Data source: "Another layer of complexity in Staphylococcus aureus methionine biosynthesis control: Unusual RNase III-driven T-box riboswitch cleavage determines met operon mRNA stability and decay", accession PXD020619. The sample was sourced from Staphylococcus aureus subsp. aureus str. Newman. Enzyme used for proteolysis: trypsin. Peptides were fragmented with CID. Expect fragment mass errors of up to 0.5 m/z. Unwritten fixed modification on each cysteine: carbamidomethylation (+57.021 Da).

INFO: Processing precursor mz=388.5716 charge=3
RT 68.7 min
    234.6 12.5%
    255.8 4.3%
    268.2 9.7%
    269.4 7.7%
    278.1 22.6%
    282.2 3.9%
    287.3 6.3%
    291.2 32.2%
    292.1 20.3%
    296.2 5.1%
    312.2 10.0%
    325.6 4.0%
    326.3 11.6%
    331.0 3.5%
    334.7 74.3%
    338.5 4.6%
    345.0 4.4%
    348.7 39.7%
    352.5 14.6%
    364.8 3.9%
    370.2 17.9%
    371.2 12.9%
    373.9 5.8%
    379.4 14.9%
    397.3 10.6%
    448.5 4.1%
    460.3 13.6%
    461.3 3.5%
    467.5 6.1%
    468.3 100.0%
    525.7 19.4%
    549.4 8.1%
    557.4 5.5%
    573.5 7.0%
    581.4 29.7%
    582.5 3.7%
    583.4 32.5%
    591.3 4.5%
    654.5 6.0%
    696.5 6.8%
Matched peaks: 268.2 = y2+ +LK(+8); 397.3 = y3+ +E; 468.3 = y4+ +A; 581.4 = y5+ +L; 291.2 = y5++; 364.8 = y6++ +F; 525.7 = y9++ +K(+8)DA; 583.4 = b5+; 696.5 = b6+ +L; 348.7 = b6++; 582.5 = y5+ isotope
Suggested sequence: IK(+8)DAFLAELK(+8) (confidence 0.99)
PTMs: a heavy SILAC label on K2 and a heavy SILAC label on K10
Calculated mass: 1162.6933 Da
Precursor mass error: -0.2 ppm
Protein match: Putative aldehyde dehydrogenase (SAV2122, Q99SD6)
Organism: Staphylococcus aureus
Residues whose order the peaks leave open: K2-A4, L9-K10